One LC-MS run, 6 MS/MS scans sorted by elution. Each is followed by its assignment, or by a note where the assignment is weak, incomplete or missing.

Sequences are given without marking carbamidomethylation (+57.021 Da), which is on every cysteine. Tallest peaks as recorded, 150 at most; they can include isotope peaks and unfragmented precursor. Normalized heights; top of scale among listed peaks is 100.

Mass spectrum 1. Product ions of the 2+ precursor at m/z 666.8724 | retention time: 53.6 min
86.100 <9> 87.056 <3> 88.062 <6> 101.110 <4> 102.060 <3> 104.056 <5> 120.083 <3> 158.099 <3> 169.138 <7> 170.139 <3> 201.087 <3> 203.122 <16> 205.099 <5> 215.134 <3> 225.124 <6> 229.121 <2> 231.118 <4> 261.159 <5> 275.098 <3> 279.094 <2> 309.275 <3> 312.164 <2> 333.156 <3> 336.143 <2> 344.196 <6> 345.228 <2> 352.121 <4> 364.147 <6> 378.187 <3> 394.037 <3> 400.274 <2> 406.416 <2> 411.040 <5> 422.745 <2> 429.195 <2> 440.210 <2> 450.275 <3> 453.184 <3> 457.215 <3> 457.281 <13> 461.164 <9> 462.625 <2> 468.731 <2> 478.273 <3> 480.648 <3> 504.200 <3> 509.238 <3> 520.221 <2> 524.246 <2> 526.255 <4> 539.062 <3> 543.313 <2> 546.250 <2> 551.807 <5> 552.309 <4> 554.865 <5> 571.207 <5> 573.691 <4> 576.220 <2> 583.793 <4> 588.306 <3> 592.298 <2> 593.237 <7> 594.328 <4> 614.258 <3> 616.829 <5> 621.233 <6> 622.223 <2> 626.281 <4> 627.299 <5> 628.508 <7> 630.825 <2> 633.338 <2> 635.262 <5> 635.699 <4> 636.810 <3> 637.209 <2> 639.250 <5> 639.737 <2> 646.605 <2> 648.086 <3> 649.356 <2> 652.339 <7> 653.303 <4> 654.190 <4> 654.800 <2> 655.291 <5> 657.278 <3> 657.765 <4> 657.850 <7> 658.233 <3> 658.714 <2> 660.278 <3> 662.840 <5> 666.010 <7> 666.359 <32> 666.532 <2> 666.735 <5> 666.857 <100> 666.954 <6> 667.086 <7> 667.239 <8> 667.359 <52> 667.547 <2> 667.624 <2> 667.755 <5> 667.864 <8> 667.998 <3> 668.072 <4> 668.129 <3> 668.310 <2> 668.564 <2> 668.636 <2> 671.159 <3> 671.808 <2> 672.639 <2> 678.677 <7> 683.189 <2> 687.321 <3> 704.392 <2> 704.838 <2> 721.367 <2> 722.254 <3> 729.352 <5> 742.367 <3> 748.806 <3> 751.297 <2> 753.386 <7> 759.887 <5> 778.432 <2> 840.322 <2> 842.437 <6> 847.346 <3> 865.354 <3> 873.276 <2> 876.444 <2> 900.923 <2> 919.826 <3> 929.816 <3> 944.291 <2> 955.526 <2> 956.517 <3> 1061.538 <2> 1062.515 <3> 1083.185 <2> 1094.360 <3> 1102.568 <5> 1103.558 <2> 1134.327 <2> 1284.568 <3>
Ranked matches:
1. MVFLTFHGKPR [more likely than not]
Labelled peaks: 457.281 = y4, 955.526 = y8, 478.273 = y8^2+, 551.807 = y9^2+, 231.118 = b2, 378.187 = b3, 876.444 = b7, 1061.538 = b9, 721.367 = b6-H2O, 203.122 = a2, 657.850 = parent-H2O^2+, 120.083 = imm(F), 552.309 = y9^2+ 13C

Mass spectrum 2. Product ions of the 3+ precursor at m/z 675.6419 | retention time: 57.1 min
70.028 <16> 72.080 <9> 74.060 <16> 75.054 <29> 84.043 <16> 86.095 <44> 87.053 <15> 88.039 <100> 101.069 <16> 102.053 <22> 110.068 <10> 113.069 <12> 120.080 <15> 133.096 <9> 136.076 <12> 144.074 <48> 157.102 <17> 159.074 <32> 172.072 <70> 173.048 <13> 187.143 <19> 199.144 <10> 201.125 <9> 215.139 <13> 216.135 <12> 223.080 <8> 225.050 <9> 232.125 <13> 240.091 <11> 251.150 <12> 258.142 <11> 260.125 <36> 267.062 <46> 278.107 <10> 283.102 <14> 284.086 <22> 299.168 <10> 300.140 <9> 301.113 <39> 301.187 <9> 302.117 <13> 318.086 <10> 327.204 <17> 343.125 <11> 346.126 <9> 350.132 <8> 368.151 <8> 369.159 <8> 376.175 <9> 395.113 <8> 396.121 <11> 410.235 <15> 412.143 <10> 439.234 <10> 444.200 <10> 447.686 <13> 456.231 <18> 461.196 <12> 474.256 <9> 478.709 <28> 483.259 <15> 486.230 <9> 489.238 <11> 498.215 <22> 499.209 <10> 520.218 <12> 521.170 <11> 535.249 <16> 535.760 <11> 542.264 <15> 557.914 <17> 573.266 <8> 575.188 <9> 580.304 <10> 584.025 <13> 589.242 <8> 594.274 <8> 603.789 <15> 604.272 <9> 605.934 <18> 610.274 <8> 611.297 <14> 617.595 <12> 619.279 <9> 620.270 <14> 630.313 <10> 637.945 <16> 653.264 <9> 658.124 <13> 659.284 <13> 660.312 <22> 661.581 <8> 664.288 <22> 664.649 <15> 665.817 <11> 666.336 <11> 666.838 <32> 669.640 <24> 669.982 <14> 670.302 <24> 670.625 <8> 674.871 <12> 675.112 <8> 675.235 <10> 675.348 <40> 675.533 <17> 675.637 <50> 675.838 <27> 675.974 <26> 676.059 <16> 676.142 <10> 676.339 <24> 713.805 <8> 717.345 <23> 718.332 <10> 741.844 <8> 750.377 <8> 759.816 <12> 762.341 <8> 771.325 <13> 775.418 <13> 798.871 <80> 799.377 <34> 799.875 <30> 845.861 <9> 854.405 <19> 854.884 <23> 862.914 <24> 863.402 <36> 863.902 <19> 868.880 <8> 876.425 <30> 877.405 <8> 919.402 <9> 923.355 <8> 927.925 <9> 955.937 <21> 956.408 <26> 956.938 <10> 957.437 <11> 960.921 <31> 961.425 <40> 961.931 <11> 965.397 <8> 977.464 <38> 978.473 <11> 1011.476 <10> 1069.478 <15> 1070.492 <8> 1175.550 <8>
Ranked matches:
1. NGEQYNLHIGQCIYCR [almost certain]
Modified residues: only the fixed ones
Calculated monoisotopic mass: 2023.8993 Da
Source protein: (4Fe-4S)-binding protein (nuoI, I3R388)
Labelled peaks: 498.215 = y3, 611.297 = y4, 771.325 = y5, 1069.478 = y8, 603.789 = y9^2+, 660.312 = y10^2+, 717.345 = y11^2+, 798.871 = y12^2+, 862.914 = y13^2+, 955.937 = y15^2+, 172.072 = b2, 301.113 = b3, 956.408 = b8, 478.709 = b8^2+, 535.249 = b9^2+, 594.274 = y4-NH3, 854.405 = y13-NH3^2+, 283.102 = b3-H2O, 284.086 = b3-NH3, 412.143 = b4-NH3, 619.279 = b11-NH3^2+, 144.074 = a2, 669.640 = parent-H2O^3+, 675.637 = parent^3+, 299.168 = internal IGQ, 84.043 = imm(E-H2O), 86.095 = imm(L/I), 101.069 = imm(Q), 102.053 = imm(E), 110.068 = imm(H), 136.076 = imm(Y), 302.117 = b3 13C, 675.974 = parent^3+ 13C, 799.377 = y12^2+ 13C, 799.875 = y12^2+ 13C2

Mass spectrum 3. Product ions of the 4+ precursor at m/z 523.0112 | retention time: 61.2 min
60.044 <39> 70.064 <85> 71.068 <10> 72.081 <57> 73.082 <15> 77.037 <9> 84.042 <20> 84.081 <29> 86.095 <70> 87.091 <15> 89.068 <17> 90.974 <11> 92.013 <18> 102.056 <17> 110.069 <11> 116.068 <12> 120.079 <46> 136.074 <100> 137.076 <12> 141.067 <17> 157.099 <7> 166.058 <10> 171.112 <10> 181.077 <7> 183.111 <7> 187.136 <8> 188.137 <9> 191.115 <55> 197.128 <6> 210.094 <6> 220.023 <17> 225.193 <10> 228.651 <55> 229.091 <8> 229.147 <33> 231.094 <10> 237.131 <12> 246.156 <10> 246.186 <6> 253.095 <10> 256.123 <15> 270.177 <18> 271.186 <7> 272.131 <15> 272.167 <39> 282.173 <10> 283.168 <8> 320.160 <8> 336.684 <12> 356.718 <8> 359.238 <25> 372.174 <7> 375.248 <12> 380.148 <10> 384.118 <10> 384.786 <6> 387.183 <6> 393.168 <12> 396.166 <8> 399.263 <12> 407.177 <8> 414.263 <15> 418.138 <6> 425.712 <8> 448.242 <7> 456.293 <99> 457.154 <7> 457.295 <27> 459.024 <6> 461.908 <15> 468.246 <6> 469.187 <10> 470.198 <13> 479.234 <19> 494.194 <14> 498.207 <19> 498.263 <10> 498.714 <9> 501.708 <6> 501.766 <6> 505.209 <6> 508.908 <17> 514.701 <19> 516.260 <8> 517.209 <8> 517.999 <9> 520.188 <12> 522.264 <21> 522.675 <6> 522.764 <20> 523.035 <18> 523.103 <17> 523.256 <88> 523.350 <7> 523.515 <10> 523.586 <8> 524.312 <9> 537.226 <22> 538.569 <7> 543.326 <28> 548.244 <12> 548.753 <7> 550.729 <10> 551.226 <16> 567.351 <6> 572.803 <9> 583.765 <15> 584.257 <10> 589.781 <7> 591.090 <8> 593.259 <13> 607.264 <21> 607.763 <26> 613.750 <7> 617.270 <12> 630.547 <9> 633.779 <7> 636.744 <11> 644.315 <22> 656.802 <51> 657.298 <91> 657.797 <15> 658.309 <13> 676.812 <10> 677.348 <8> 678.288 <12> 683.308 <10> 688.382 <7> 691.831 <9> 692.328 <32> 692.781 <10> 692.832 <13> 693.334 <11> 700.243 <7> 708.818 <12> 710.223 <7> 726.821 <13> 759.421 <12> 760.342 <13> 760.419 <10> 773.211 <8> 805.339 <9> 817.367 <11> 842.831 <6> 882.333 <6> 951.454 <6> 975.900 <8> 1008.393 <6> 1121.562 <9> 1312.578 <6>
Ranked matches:
1. AFAEEHDHYLVAYSPIAR [almost certain]
Modified residues: none
Calculated monoisotopic mass: 2088.0065 Da
Source protein: 2,5-diketo-D-gluconate reductase B (dkgB, I3R7V6)
Labelled peaks: 246.156 = y2, 359.238 = y3, 456.293 = y4, 228.651 = y4^2+, 543.326 = y5, 272.167 = y5^2+, 548.244 = b5, 469.187 = b8^2+, 550.729 = b9^2+, 607.264 = b10^2+, 1312.578 = b11, 656.802 = b11^2+, 692.328 = b12^2+, 817.367 = b14^2+, 688.382 = y6-H2O, 759.421 = y7-H2O, 683.308 = b12-H2O^2+, 191.115 = a2, 171.112 = internal VA, 253.095 = internal HD, 60.044 = imm(S), 70.064 = imm(P), 72.081 = imm(V), 86.095 = imm(L/I), 102.056 = imm(E), 110.069 = imm(H), 120.079 = imm(F), 136.074 = imm(Y), 71.068 = imm(P) 13C, 137.076 = imm(Y) 13C, 457.295 = y4 13C, 607.763 = b10^2+ 13C, 692.832 = b12^2+ 13C, 693.334 = b12^2+ 13C2, 760.419 = y7-H2O 13C

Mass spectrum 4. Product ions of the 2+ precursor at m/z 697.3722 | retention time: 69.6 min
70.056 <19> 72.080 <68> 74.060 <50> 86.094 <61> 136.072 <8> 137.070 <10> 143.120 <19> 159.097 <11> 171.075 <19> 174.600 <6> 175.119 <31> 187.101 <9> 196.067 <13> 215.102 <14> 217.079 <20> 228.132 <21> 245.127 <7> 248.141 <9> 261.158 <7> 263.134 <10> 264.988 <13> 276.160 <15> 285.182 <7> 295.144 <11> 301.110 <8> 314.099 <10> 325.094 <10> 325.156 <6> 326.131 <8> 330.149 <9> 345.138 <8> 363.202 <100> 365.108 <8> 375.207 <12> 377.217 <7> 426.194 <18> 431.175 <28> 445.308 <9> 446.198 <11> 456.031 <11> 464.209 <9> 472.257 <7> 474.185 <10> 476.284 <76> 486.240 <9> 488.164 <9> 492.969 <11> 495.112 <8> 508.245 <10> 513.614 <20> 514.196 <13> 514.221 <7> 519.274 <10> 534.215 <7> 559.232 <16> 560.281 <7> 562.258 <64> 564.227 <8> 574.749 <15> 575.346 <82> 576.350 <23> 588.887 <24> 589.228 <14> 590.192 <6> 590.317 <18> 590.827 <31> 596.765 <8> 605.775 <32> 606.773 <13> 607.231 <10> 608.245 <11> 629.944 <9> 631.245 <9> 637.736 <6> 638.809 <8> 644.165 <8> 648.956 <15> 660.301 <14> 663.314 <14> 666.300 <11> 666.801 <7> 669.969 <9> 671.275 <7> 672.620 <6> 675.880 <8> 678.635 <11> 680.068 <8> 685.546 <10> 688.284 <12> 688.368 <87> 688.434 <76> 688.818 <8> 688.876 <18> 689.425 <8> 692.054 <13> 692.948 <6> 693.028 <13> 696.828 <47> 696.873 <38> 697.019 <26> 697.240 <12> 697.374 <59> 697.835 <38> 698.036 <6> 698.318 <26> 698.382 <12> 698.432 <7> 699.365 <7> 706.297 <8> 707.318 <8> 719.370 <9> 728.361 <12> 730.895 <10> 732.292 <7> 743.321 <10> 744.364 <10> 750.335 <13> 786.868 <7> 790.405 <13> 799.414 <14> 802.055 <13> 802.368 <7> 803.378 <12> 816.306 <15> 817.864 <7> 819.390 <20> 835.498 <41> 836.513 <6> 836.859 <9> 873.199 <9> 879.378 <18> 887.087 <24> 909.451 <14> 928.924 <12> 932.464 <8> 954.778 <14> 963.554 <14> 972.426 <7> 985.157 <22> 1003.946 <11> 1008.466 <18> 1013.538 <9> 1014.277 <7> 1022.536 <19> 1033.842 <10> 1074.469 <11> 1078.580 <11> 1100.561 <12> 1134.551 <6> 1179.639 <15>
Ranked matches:
1. VDTDQFLVISTR [almost certain]
Modified residues: none
Calculated monoisotopic mass: 1392.7249 Da
Source protein: ATPase involved in flagella biogenesis (HFX_0016, I3R0K0)
Labelled peaks: 175.119 = y1, 276.160 = y2, 363.202 = y3, 476.284 = y4, 575.346 = y5, 688.434 = y6, 835.498 = y7, 963.554 = y8, 1078.580 = y9, 1179.639 = y10, 590.317 = y10^2+, 215.102 = b2, 431.175 = b4, 559.232 = b5, 706.297 = b6, 819.390 = b7, 688.284 = b6-H2O, 802.368 = b7-NH3, 1013.538 = b9-H2O, 1100.561 = b10-H2O, 688.368 = parent-H2O^2+, 261.158 = internal FL, 345.138 = internal TDQ, 72.080 = imm(V), 74.060 = imm(T), 86.094 = imm(L/I), 576.350 = y5 13C, 688.876 = parent-H2O^2+ 13C

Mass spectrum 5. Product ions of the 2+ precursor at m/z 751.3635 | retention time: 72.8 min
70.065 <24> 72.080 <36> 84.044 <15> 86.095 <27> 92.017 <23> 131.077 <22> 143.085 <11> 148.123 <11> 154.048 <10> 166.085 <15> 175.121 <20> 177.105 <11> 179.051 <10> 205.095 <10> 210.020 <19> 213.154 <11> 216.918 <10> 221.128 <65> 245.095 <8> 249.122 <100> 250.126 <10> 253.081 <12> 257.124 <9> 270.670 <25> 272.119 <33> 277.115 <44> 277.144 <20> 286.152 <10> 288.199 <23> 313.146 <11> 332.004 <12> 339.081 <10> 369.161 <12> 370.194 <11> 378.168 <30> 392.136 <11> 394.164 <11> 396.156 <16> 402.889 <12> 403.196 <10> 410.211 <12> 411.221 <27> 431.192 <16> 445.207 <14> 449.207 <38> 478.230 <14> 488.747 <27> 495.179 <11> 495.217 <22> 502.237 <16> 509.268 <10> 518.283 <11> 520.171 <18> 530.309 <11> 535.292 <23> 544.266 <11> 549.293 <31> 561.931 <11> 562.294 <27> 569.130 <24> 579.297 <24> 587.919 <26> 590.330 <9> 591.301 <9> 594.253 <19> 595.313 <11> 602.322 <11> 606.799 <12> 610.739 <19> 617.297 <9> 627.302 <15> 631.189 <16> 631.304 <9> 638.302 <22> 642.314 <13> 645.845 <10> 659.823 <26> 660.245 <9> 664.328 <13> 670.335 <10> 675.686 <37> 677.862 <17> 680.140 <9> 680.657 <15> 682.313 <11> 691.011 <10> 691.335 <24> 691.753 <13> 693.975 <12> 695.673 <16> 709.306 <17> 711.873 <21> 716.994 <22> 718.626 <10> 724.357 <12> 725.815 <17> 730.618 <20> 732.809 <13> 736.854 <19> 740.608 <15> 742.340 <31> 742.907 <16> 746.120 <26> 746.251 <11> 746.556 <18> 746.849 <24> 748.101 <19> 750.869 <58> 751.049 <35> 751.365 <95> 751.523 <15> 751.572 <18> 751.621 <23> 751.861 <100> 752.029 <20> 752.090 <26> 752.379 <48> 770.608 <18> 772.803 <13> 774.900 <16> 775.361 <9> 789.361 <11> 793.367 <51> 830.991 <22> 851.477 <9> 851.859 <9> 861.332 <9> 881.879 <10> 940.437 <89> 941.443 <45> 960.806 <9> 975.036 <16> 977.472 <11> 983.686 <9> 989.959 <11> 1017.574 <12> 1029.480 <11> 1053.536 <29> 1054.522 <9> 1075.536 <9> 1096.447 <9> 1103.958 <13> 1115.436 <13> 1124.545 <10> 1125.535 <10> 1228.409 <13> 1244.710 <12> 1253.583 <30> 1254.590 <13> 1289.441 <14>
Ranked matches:
1. TFEALFEDSSTVR [almost certain]
Modified residues: none
Calculated monoisotopic mass: 1500.7096 Da
Source protein: Alpha/beta fold hydrolase (mhpC, I3R766)
Labelled peaks: 175.121 = y1, 549.293 = y5, 664.328 = y6, 793.367 = y7, 940.437 = y8, 1053.536 = y9, 1124.545 = y10, 1253.583 = y11, 627.302 = y11^2+, 249.122 = b2, 378.168 = b3, 449.207 = b4, 562.294 = b5, 775.361 = y7-H2O, 431.192 = b4-H2O, 544.266 = b5-H2O, 691.335 = b6-H2O, 221.128 = a2, 751.365 = parent^2+, 72.080 = imm(V), 84.044 = imm(E-H2O), 86.095 = imm(L/I), 250.126 = b2 13C, 941.443 = y8 13C, 1254.590 = y11 13C

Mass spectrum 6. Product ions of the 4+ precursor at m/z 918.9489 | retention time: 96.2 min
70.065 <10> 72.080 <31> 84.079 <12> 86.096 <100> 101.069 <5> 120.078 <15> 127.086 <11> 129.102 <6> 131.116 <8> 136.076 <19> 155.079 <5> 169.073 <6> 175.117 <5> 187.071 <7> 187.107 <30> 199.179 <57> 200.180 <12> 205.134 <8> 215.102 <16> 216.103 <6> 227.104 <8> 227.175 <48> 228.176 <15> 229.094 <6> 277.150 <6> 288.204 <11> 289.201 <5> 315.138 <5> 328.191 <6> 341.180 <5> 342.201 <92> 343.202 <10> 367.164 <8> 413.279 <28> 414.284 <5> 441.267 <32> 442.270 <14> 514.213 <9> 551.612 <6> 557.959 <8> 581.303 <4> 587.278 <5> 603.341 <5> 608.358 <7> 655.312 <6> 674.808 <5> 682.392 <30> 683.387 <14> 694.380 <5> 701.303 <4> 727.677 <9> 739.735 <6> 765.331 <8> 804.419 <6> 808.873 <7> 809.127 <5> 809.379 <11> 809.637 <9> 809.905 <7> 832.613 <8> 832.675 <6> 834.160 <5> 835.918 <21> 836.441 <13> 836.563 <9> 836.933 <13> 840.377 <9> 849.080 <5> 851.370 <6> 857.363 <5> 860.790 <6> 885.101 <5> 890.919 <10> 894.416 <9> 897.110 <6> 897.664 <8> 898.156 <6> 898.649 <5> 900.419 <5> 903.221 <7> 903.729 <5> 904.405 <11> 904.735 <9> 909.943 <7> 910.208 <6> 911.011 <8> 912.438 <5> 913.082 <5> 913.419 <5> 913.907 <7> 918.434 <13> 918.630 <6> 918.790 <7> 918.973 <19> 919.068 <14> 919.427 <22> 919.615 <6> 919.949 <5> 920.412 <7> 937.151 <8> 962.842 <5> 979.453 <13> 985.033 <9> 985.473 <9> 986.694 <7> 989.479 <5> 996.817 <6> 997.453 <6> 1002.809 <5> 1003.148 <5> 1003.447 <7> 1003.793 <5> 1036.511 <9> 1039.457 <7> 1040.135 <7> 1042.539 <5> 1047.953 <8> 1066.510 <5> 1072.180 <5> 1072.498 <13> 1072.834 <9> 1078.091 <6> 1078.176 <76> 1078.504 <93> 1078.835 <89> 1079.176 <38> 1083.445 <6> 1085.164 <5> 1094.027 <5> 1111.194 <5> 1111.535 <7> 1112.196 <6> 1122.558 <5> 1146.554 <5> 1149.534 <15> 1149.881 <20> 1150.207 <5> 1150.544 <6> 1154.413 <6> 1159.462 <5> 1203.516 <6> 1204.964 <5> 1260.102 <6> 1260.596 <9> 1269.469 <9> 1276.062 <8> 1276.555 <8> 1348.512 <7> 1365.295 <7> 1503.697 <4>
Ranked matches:
1. LIDVPETGETVWFDLGDDPGEKHPLDDPPAELR [highly likely]
Modified residues: none
Calculated monoisotopic mass: 3671.7631 Da
Source protein: Arylsulfatase (aslA, I3R4Y1)
Labelled peaks: 175.117 = y1, 288.204 = y2, 682.392 = y6, 912.438 = y8, 1122.558 = y10, 694.380 = y12^2+, 835.918 = y15^2+, 979.453 = y18^2+, 1260.102 = y22^2+, 1503.697 = y27^2+, 1002.809 = y27^3+, 1078.176 = y29^3+, 1111.194 = y30^3+, 1149.534 = y31^3+, 227.175 = b2, 342.201 = b3, 441.267 = b4, 894.416 = y8-H2O, 199.179 = a2, 127.086 = internal PG-CO, 155.079 = internal PG, 187.071 = internal GE, 187.107 = internal DV-CO, 215.102 = internal DV, 227.104 = internal PE, 514.213 = internal PETGE, 70.065 = imm(P), 72.080 = imm(V), 84.079 = imm(K-NH3), 86.096 = imm(L/I), 120.078 = imm(F), 200.180 = a2 13C, 228.176 = b2 13C, 343.202 = b3 13C, 442.270 = b4 13C, 1003.148 = y27^3+ 13C, 1078.504 = y29^3+ 13C, 1078.835 = y29^3+ 13C2, 1079.176 = y29^3+ 13C3, 1111.535 = y30^3+ 13C, 1260.596 = y22^2+ 13C

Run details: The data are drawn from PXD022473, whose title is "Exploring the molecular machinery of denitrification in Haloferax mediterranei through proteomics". The sample was obtained from Haloferax mediterranei ATCC 33500. Recorded for this sample: strain: R-4 (ATCC 33500); material: membrane fraction (detergent micelles); genotype: wild type; treatment: anaerobic with 50 mM nitrate (denitrifying); time: 6 days anaerobic incubation; medium: 20% salt water with 0.5% yeast extract; extract: Triton X-100 solubilised membrane proteins; method: reversed-phase peptide LC, positive ESI QTOF, Auto MS/MS. Protein digestion was performed with trypsin. The method of fragmentation was CID.